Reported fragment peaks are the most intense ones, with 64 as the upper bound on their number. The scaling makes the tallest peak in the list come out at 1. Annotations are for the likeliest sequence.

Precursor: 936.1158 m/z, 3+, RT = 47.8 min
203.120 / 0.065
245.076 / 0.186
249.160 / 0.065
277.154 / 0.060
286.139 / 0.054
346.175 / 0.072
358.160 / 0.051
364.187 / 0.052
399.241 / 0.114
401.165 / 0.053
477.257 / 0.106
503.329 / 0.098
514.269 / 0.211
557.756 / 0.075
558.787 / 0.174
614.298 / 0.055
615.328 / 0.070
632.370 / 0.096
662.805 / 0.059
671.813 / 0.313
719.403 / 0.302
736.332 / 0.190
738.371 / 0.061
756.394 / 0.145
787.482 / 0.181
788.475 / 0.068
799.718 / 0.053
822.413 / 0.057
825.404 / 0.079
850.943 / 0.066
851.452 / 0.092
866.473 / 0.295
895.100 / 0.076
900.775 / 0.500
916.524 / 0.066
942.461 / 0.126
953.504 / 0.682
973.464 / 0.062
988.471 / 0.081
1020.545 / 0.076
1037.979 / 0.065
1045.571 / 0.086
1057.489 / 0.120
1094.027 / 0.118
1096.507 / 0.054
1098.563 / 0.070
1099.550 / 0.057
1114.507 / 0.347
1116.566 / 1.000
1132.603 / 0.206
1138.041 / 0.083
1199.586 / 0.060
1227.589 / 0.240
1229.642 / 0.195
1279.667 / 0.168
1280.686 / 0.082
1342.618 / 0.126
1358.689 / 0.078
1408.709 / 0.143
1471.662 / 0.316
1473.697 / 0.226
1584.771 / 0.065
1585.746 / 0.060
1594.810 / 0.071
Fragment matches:
* 503.329 = y4
* 632.370 = y5 +E
* 719.403 = y6 +S
* 866.473 = y7 +F
* 953.504 = y8 +S
* 477.257 = y8 2+
* 1116.566 = y9 +Y
* 558.787 = y9 2+
* 1229.642 = y10 +I
* 615.328 = y10 2+
* 1358.689 = y11 +E
* 822.413 = y14 2+ +GLD
* 1094.027 = y19 2+
* 1098.563 = y9-H2O
* 1099.550 = y9-NH3
* 286.139 = int(DGL)
* 358.160 = int(LDE)
* 401.165 = int(DGLD)
Top candidate: [Acetyl]-MVM[Oxidation]ISLEGEDGLDEIYSFSESLRK
Match confidence: 60%
Lower-ranked matches: [Acetyl]-M[Oxidation]VMISLEGEDGLDEIYSFSESLRK (30%)
Protein match: X-ray repair cross-complementing protein 5 (XRCC5, P13010); Taxon: Homo sapiens; Neutral mass: 2805.326 Da
Further peaks fit a co-eluting peptide: LYSVEFSEEPFGVIVR, 2+, precursor 935.98. Ions: b2 277.154, b3 364.187, y7 787.482, y8 916.524, y9 1045.571, y10 1132.603, y11 1279.667, y12 1408.709, y14 1594.810

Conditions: The sample is from Homo sapiens. The sample: run type: fraction series; strain: Hep3B; material: cells; health: hepatocellular carcinoma; method: Q Exactive, data-dependent LC-MS/MS; fraction: fraction 11. Fragmentation by HCD.